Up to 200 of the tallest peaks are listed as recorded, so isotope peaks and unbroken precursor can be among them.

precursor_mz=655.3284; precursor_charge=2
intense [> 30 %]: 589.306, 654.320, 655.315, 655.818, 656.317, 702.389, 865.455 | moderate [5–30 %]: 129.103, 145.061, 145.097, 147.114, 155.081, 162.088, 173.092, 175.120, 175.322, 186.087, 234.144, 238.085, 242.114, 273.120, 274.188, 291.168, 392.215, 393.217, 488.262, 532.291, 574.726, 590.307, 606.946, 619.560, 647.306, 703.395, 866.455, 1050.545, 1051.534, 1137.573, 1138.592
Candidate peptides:
- ATSGQYIGSGNVR (confidence 99%)
Chemical formula: C54H88N18O20
Error: +0.0 ppm
Intensity explained: 58%
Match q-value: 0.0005
Labelled peaks:
145.06 internal SG
145.10 a2
155.08 b2-H2O
173.09 b2
175.12 y1
186.09 internal GQ
242.11 b3-H2O
273.12 internal SGQ
274.19 y2
488.26 y9-H2O++
532.29 y5
589.31 y6
590.31 y6 isotope
702.39 y7
703.40 y7 isotope
865.46 y8
866.46 y8 isotope
1050.55 y10
1137.57 y11

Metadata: The protease used was trypsin. These spectra were measured on Q Exactive HF.